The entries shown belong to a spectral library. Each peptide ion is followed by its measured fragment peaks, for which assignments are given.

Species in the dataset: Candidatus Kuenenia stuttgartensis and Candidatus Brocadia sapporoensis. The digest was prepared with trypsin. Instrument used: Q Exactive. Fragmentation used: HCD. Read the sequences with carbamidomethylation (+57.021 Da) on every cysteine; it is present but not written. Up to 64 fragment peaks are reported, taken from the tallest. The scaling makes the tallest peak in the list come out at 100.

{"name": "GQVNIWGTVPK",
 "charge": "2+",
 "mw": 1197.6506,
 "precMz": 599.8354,
 "mz": [84.045,84.082,86.097,101.072,102.056,104.054,110.072,120.081,128.107,129.066,129.103,130.066,130.087,136.076,141.067,141.103,143.119,147.113,155.082,159.093,169.061,171.114,172.108,173.129,175.120,183.114,183.150,186.088,187.072,198.125,199.181,200.140,201.124,211.145,214.120,226.119,226.155,227.176,228.135,240.135,240.171,243.133,244.112,244.166,258.146,268.167,276.156,297.194,312.179,324.230,325.189,333.178,341.148,389.241,426.237,446.263,453.273,454.230,472.241,501.306,502.326,503.283,582.327,687.385],
 "intensity": [12.6,29.6,100.0,7.7,8.3,4.4,21.8,19.4,4.4,5.8,44.6,6.2,10.9,34.1,4.4,4.3,7.2,28.3,26.5,10.6,14.5,8.2,4.3,11.1,15.9,5.4,15.7,31.6,4.6,13.0,7.6,5.8,9.4,36.0,5.7,8.1,5.9,6.7,6.6,8.8,6.8,5.1,5.3,24.3,12.5,16.6,16.2,6.8,12.7,14.4,11.7,40.8,5.1,21.6,11.2,14.4,12.4,30.9,20.4,4.9,6.5,16.0,17.6,4.9],
 "annotation": ["Q-NH3 immonium","K-NH3 immonium","L/I immonium","Q immonium","","","","","","","y1-H2O","","y1-NH3","","","","","y1","","W immonium","b2-NH3","","","","","","","b2","","","","","","","","","y2-H2O","","","int. GTV-H2O","","","","y2","int. GTV","","","","","","","","","","","","","","","y5","","","","y6"]}
Posterior probability: 99%

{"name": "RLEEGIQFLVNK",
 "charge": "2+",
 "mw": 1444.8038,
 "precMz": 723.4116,
 "mz": [101.072,102.056,104.054,110.072,115.088,120.082,129.066,129.103,130.087,134.994,136.076,141.103,143.119,147.113,155.082,155.119,157.135,159.093,169.134,171.114,173.093,173.129,175.120,183.150,185.093,185.166,187.145,197.129,198.089,199.108,200.141,201.124,209.093,214.156,215.140,226.119,228.135,242.152,244.130,249.162,261.157,272.176,297.157,360.227,398.242,413.726,438.744,528.278,585.296,698.379,705.384,772.393,826.442,876.477,919.466,945.503,973.516,974.504,1034.484,1058.609,1086.605,1087.579,1157.672,1185.647],
 "intensity": [18.4,16.0,11.4,52.8,9.6,67.0,8.7,100.0,24.3,8.1,65.5,7.5,31.5,38.2,7.0,6.8,7.9,11.8,12.8,11.0,8.8,10.1,33.9,10.5,8.1,13.1,17.9,13.8,15.6,7.1,8.2,16.1,11.9,7.4,9.3,22.1,7.2,7.3,15.1,7.0,40.9,6.9,7.8,11.7,10.6,6.6,7.0,7.9,8.8,9.6,10.3,6.8,31.1,8.0,6.6,11.9,28.9,9.7,7.5,15.5,18.0,8.3,19.3,10.1],
 "annotation": ["Q immonium","E immonium","","","","F immonium","","y1-H2O","y1-NH3","","","","","y1","","","","","","","","","","","","","","","","","","","","","","","","","y2-NH3","","y2","","","y3","","b7²⁺","","b4","b5","b6","","","b7","","","","b8","","","a9","b9","","a10","b10"]}
Posterior probability: 99%